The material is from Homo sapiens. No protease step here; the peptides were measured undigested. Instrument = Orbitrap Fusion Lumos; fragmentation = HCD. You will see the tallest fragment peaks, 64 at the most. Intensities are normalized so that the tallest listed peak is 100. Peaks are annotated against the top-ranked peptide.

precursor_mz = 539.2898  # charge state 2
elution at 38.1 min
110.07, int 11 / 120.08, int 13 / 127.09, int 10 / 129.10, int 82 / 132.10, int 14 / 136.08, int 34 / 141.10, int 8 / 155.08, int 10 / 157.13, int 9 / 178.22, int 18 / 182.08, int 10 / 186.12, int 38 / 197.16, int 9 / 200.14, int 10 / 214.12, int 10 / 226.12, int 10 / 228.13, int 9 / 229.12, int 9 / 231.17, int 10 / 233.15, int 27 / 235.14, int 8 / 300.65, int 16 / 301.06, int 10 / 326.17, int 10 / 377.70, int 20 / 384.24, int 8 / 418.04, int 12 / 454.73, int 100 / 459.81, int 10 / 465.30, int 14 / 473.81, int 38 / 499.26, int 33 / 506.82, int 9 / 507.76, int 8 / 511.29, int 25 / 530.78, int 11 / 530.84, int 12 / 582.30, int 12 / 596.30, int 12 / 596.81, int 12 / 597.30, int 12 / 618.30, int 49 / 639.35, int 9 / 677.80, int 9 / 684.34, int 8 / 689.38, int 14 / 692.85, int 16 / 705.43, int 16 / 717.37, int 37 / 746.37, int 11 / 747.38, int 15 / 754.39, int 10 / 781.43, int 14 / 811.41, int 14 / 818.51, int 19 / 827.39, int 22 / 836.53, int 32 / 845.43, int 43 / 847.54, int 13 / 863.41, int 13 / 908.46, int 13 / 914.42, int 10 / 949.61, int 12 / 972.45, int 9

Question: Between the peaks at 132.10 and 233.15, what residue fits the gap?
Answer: The residue matching the gap of 101.05 is threonine (T), residue mass 101.05.

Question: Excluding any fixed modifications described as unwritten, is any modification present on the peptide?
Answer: Yes: oxidation on M5.

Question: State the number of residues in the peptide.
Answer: 9 residues long.

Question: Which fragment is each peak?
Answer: 132.10 [y(1)+ +L]; 233.15 [y(2)+ +T]; 384.24 [b(3)+ +RQV]; 618.30 [b(5)+ +SM(ox)]; 717.37 [b(6)+ +V]; 845.43 [b(7)+ +Q]; 300.65 [b(5)-H2O++]; 781.43 [b(7)-CH4SO+]; 689.38 [a(6)+]

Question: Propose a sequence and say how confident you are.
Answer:
- RQVSM(ox)VQTL - high, 99%

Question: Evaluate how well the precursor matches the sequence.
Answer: The deviation from the calculated m/z of 539.2897 is +0.2 ppm.

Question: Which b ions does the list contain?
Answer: b3, b5, b6 and b7.

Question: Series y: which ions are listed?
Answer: y1 and y2.

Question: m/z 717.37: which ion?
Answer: What appears at m/z 717.37 is b(6)+, namely the first 6 residues (RQVSMV), charge 1+.